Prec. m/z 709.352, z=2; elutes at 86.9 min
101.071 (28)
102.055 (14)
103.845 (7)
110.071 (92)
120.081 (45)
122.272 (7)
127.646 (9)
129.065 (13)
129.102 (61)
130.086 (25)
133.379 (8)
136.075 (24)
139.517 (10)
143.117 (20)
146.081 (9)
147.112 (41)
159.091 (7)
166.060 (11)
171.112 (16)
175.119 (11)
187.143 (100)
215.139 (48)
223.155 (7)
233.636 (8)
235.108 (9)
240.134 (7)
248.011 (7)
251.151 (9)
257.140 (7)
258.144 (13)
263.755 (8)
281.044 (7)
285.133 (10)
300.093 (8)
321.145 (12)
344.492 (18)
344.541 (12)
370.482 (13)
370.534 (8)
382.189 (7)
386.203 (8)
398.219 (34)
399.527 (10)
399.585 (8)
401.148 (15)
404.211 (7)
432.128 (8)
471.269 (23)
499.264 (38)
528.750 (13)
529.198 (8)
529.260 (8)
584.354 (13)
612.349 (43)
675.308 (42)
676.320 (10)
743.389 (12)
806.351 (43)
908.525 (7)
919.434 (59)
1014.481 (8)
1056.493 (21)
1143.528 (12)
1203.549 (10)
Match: TIFHLMPCAEQK - 99%
Mods: none
Chemical formula: C63H100N16O17S2
Monoisotopic mass: 1416.6894 Da
Explained intensity: 74%
Source protein: CDP-diacylglycerol--serine O-phosphatidyltransferase PssA (pssA, P23830)
Residues: 255-266
Order not fixed by the main ion series: T1-I2, P7-A9
Fragment annotation: Q immonium = 101.07; E immonium = 102.06; H immonium = 110.07; F immonium = 120.08; y1-H2O+ = 129.10; y1-NH3+ = 130.09; y1+ = 147.11; a2+ = 187.14; b2+ = 215.14; HL-CO internal = 223.16; HL internal = 251.15; FH-CO internal = 257.14; y2-NH3+ = 258.14; FH internal = 285.13; HLM internal = 382.19; y3-H2O+ = 386.20; IFH internal = 398.22; PCAE internal = 401.15; y3+ = 404.21; a4+ = 471.27; b4+ = 499.26; y9++ = 528.75; FHLM internal = 529.26; a5+ = 584.35; b5+ = 612.35; y6+ = 675.31; b6+ = 743.39; y7+ = 806.35; y8+ = 919.43; b9+ = 1014.48; y9+ = 1056.49; b10+ = 1143.53; y10+ = 1203.55

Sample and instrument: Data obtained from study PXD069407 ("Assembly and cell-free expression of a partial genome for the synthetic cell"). Sample details: material: cell-free expression reaction (PURE system); time: 16 h at 37 °C; extract: tryptic digest. For digestion, trypsin was used. Acquisition was done on Q Exactive.